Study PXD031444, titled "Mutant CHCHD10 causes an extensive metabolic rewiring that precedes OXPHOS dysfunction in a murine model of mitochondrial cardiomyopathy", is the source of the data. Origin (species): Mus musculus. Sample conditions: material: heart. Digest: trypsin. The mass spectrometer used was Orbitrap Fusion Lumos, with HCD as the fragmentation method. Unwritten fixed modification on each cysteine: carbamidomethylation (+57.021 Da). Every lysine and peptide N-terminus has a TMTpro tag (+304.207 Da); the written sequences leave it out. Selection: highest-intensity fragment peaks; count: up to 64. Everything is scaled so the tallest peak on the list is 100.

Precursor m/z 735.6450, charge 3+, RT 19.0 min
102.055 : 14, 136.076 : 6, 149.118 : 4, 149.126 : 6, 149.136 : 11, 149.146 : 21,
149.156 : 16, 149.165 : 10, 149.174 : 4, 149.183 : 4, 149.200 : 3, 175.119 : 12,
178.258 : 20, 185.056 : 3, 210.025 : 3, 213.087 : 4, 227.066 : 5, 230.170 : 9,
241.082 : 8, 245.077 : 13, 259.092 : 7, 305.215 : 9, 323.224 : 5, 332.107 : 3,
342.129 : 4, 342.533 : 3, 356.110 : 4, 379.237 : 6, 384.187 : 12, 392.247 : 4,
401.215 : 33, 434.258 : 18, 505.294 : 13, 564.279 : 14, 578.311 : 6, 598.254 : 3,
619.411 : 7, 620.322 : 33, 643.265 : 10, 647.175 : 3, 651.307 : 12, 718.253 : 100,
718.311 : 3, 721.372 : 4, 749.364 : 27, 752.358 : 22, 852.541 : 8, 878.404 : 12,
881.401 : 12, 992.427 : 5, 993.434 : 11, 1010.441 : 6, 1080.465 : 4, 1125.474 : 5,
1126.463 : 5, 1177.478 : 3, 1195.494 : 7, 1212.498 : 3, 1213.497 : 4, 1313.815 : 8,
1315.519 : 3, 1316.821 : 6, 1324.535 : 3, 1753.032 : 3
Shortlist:
#1 EADEEDSDEETSYPER: 99%
Modified residues: only the fixed ones; Elemental formula: C83[13C]7H134N20[15N]2O42; Calculated monoisotopic mass: 2203.9202 Da; Mass error: -3.2 ppm; Protein: Mitochondrial transcription rescue factor 1 (Mtres1, Q9CQF4); Residues: 100-115; Residues the ladder does not order: P14-E15
Annotation: 401.215 -> y3, 620.322 -> b3, 749.364 -> b4, 752.358 -> y6, 434.258 -> b1, 564.279 -> y4, 102.055 -> Imm-E, 505.294 -> b2, 245.077 -> int(DE), 651.307 -> y5, 878.404 -> b5, 384.187 -> y3-NH3, 175.119 -> y1, 881.401 -> y7, 993.434 -> b6, 305.215 -> intact tag, 241.082 -> int(EE-H2O), 259.092 -> int(EE), 1195.494 -> b8, 136.076 -> Imm-Y, 1010.441 -> y8, 227.066 -> int(DE-H2O), 992.427 -> y8-H2O, 1125.474 -> y9, 1080.465 -> b7, 721.372 -> a4, 1213.497 -> y10 M+1, 1212.498 -> y10, 1177.478 -> b8-H2O, 1324.535 -> b9, 332.107 -> int(EDS)